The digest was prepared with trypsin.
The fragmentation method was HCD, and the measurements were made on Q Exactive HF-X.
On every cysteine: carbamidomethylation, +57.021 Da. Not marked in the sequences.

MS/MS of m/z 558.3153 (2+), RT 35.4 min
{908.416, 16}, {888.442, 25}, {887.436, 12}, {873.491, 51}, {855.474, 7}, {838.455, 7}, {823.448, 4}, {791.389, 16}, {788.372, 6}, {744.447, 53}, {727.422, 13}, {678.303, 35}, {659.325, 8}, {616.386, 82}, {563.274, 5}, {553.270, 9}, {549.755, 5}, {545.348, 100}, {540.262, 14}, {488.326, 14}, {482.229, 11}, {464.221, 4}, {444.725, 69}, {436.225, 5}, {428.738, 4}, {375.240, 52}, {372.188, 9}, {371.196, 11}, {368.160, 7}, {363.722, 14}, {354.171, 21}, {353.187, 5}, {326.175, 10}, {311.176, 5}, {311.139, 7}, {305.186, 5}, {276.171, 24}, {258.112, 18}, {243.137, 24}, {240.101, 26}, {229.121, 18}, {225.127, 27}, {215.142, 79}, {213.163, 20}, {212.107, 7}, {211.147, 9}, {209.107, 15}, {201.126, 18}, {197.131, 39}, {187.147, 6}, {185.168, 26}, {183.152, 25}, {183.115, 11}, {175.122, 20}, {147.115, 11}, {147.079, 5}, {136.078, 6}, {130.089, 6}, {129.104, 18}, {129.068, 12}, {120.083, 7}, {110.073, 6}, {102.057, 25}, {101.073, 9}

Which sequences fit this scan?
ELEQAGIVTR 99%

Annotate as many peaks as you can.
y1 at 175.12, y2 at 276.17, y3 at 375.24, y4 at 488.33, y5 at 545.35, y6 at 616.39, y7 at 744.45, y8 at 873.49, b2 at 243.14, y7-NH3 at 727.42, y7-H2O^2 at 363.72, y8-H2O at 855.47, y8-NH3^2 at 428.74, b2-H2O at 225.13, b3-H2O at 354.17, b4-H2O at 482.23, b5-H2O at 553.27, a1 at 102.06, a2 at 215.14, int. AG at 129.07, int. VT-H2O at 183.12, int. IV-CO at 185.17, int. VT at 201.13, int. IV at 213.16, int. EQ-H2O at 240.10, int. EQ at 258.11, int. LEQ-H2O at 353.19, int. LEQ at 371.20, Imm-Q at 101.07
Probably mixed in: LDPIDEETGK (2+, m/z 558.78): y1 at 147.12, b2 at 229.12, y3 at 305.19, b3 at 326.18, y5 at 563.27, y6 at 678.30, y7 at 791.39, y8 at 888.44